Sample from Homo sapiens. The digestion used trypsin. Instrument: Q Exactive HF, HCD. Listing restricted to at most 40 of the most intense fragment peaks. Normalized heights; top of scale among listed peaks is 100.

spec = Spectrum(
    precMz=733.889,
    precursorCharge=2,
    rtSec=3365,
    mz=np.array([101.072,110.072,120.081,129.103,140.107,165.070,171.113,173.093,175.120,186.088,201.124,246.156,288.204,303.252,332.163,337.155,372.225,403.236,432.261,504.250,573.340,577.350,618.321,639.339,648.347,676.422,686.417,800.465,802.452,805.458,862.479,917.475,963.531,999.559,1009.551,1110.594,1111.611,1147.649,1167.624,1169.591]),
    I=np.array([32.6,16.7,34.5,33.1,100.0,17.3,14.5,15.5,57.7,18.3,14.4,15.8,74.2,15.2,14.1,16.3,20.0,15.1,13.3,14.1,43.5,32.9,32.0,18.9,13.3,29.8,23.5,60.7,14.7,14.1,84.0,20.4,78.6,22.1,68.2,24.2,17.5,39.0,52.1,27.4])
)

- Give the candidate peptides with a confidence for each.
  TAM(ox)K(prop)YNLGLDLR
Probability correct: 0.90

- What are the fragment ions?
  b2 = 173.093, y1 = 175.120, y2 = 288.204, b4 = 504.250, y5 = 573.340, y10-NH3 2+ = 639.339, y6 = 686.417, y7 = 800.465, y8 = 963.531, y9 = 1147.649

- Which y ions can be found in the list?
  y1, y2, y5, y6, y7, y8 and y9.

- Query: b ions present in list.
  b2 and b4.

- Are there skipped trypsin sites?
  Zero missed sites.